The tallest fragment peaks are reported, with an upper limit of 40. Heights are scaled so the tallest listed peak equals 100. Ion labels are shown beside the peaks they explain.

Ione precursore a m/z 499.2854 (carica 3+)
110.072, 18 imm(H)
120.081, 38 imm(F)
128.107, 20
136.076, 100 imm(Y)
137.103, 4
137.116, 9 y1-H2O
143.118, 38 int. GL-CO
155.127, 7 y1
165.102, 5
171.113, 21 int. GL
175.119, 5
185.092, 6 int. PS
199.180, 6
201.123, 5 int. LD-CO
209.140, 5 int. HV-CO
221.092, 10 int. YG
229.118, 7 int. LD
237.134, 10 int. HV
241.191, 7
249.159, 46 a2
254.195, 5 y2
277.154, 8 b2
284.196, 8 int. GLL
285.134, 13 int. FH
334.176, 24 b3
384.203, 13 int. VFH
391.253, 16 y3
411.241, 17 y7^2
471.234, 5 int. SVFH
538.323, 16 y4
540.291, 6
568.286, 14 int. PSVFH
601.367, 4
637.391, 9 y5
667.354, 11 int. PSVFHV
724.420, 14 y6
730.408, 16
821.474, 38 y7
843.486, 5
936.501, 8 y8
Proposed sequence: LYGLLDPSVFHVK[+8.0142] (prob. 0.99)
Calculated mass: 1494.8326 Da
Error: +1.2 ppm
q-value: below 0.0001
Species: Homo sapiens
Precursor neutral mass: 1494.834 Da
Stretches of unproven order: L1-Y2

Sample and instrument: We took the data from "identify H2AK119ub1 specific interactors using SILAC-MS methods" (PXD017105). Origin (species): Homo sapiens. Proteolysis: trypsin. Measured on Q Exactive (HCD).